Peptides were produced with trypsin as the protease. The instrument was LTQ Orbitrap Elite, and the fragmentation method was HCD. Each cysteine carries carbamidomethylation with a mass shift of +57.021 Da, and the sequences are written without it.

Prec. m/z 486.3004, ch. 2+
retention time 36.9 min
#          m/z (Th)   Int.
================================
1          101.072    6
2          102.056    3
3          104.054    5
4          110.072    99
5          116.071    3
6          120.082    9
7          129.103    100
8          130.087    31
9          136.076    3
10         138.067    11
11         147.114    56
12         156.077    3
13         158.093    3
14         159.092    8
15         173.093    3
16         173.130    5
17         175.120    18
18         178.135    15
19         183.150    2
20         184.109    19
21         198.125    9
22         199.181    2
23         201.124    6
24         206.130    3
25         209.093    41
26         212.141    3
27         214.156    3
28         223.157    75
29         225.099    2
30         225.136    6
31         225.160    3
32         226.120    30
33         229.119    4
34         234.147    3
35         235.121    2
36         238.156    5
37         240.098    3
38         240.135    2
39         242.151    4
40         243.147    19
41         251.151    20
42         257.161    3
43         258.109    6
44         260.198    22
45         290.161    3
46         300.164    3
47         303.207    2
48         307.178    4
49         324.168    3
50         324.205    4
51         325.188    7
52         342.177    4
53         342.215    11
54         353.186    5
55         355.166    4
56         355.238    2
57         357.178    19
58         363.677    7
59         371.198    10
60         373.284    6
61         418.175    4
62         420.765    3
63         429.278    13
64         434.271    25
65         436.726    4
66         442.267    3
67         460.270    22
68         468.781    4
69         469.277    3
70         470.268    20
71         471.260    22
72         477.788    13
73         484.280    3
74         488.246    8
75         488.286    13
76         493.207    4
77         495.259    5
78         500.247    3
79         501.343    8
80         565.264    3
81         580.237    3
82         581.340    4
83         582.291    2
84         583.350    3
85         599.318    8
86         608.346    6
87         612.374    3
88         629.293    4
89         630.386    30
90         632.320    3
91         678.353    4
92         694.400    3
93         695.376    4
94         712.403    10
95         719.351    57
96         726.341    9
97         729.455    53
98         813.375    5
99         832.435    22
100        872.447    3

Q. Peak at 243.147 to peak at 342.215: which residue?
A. The residue matching the gap of 99.068 is valine (V), residue mass 99.068.

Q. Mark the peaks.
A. 101.07 imm. Q; 102.06 imm. E; 129.10 y1-H2O; 130.09 y1-NH3; 147.11 y1; 225.14 b2-H2O; 226.12 b2-NH3; 243.15 b2; 260.20 y2; 300.16 b5^2; 324.21 b3-H2O; 325.19 b3-NH3; 342.22 b3; 355.24 internal QLI; 357.18 internal VEQ; 373.28 y3; 420.77 y7-NH3^2; 429.28 y7^2; 471.26 b4; 477.79 precursor-NH3^2; 484.28 internal EQLI; 501.34 y4; 582.29 b5-NH3; 599.32 b5; 612.37 y5-H2O; 630.39 y5; 695.38 b6-NH3; 712.40 b6; 729.46 y6

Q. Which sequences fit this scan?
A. {"NKVEQLIK": "high, 99%"}
Another precursor seems to contribute: HISGDWVR (2+), giving 175.12 y1; 251.15 b2; 460.27 y3; 632.32 y5; 719.35 y6; 832.44 y7